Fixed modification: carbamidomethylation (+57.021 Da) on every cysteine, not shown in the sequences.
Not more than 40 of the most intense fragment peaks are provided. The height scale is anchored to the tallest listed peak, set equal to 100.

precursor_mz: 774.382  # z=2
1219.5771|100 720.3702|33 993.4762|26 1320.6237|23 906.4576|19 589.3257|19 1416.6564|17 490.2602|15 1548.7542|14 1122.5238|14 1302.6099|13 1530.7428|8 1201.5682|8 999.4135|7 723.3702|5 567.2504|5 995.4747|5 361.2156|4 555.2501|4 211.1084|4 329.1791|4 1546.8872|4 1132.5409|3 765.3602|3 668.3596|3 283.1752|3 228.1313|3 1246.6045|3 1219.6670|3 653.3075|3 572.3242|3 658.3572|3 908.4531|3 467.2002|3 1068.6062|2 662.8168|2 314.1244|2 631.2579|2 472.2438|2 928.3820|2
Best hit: LNTPESWMVESVR, probability 99%
Modifications: none
Formula: C67H106N18O22S
Monoisotopic mass: 1546.7450 Da
Explained intensity: 77%
Bond coverage: 9 of 12
Species: Mus musculus
Specificity: one end was not made by the enzyme
Residues the ladder does not order: L1-N2, S11-R13
Matched peaks:
- y3, 361.22
- y4, 490.26
- y5, 589.33
- y6, 720.37
- y7, 906.46
- y8, 993.48
- y9, 1122.52
- y10, 1219.58
- y11, 1320.62
- b2, 228.13
- b3, 329.18
- y4-H2O, 472.24
- y10-H2O, 1201.57
- y11-H2O, 1302.61
- y12-H2O, 1416.66
- b2-NH3, 211.11
- p-H2O^2, 765.36

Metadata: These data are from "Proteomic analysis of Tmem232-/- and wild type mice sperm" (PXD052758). Source organism: Mus musculus. Sample details: material: sperm from caudal epididymis; time: 8 weeks old; multiplexed genotypes: Tmem232 knockout and wild type. The digesting enzyme was trypsin. Run on timsTOF Pro. Note that fragments of known charge are reported as if singly charged.